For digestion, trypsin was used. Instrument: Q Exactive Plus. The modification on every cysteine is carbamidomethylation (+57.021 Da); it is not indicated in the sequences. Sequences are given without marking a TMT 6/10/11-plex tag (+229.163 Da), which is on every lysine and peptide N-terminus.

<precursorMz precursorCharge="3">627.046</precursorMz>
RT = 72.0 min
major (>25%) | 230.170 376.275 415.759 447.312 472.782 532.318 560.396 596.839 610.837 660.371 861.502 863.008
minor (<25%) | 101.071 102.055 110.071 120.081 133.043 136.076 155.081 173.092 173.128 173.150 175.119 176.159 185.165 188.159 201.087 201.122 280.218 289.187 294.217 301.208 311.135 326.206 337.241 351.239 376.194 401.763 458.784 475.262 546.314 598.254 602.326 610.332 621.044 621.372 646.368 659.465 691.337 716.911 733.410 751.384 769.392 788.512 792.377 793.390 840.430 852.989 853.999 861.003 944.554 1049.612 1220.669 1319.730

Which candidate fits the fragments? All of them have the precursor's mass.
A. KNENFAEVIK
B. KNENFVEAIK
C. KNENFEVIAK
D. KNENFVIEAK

The peptide is KNENFEVIAK (C). In terms of matched b and y ions, the counts are 10 for A, 12 for B, 17 for C and 11 for D.

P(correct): 99%
Peak labels: y1 376.275, y2 447.312, y3 560.396, y4 659.465, y5 788.512, y7 1049.612, b1^2 294.217, b2^2 351.239, b3^2 415.759, b4 944.554, b4^2 472.782, b5^2 546.314, b6 1220.669, b6^2 610.837, b7 1319.730, b7^2 660.371, b8^2 716.911, b6-17^2 602.326, p-18^3 621.044, p-17^3 621.372, Imm-E 102.055, Imm-F 120.081, intact tag 230.170